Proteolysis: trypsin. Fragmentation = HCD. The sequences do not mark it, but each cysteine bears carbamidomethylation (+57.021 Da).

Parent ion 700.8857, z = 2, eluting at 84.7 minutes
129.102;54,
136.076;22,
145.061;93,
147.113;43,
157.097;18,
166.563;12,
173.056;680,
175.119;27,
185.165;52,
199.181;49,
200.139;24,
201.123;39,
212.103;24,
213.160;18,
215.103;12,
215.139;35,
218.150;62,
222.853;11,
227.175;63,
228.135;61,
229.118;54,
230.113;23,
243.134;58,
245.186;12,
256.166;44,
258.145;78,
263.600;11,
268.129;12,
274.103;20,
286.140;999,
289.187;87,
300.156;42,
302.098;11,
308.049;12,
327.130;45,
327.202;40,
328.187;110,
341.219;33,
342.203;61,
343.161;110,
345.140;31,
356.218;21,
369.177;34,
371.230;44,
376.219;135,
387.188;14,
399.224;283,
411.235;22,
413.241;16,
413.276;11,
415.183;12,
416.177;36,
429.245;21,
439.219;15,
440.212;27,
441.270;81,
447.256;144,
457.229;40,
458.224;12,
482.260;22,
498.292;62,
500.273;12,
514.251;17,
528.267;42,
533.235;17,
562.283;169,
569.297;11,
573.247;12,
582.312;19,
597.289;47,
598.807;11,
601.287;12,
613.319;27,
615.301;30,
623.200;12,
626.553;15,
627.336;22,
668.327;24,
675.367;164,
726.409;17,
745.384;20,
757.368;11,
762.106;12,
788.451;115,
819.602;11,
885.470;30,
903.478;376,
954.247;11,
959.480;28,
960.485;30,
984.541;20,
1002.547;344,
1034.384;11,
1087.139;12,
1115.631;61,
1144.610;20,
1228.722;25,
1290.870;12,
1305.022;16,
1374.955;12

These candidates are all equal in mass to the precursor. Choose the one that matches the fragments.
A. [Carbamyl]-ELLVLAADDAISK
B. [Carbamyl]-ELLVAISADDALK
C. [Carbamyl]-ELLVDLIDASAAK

[Carbamyl]-ELLVDLIDASAAK, choice C. Matching b and y ions: 9 for A, 9 for B and 18 for C.

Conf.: very strong
Identified fragments: 147.11 y1 | 218.15 y2 | 289.19 y3 | 376.22 y4 | 447.26 y5 | 562.28 y6 | 675.37 y7 | 788.45 y8 | 903.48 y9 | 1002.55 y10 | 1115.63 y11 | 1228.72 y12 | 173.06 b1 | 286.14 b2 | 399.22 b3 | 498.29 b4 | 613.32 b5 | 726.41 b6 | 129.10 y1-H2O | 200.14 y2-H2O | 201.12 y2-NH3 | 429.25 y5-H2O | 885.47 y9-H2O | 984.54 y10-H2O | 268.13 b2-H2O | 145.06 a1 | 258.15 a2 | 371.23 a3 | 185.17 int(LV-CO) | 199.18 int(LL-CO) | 212.10 int(ASA-H2O) | 213.16 int(LV) | 215.10 int(VD) | 227.18 int(LL) | 229.12 int(DL) | 230.11 int(ASA) | 274.10 int(DAS) | 300.16 int(IDA) | 328.19 int(LVD) | 342.20 int(DLI) | 345.14 int(DASA) | 387.19 int(IDAS) | 413.24 int(LIDA) | 441.27 int(LLVD) | 457.23 int(DLID)